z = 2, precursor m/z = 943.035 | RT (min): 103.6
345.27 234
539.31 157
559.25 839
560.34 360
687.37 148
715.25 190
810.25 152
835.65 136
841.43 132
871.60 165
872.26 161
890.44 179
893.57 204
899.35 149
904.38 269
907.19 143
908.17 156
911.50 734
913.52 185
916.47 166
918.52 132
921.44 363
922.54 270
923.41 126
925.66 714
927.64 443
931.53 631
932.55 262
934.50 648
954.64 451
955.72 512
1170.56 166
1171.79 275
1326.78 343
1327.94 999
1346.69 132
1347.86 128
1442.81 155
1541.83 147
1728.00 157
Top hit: (+229.16)-DVDGVTDINLGK(+42.01)LVR
Assignment confidence: 90%
Theoretical neutral mass: 1884.0519 Da
Explained intensity: 40%
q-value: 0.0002
Source protein: Monofunctional C1-tetrahydrofolate synthase, mitochondrial (MTHFD1L, Q6UB35)
Protein positions: 178-192
Organism: Homo sapiens
Measured neutral mass: 1884.055 Da
Identified fragments:
345.27 → b1
539.31 → y4-H2O
559.25 → b3
560.34 → b3 iso1
687.37 → a5
715.25 → b5
841.43 → y7
913.52 → b7-H2O
931.53 → b7
932.55 → b7 iso1
934.50 → p-H2O 2+
954.64 → y8
1170.56 → y10
1326.78 → y12

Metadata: Sample from Homo sapiens. Proteins were subjected to digestion with trypsin. The fragmentation method was CID, and the measurements were made on Orbitrap Fusion. Fragment m/z values are accurate only to about 0.5.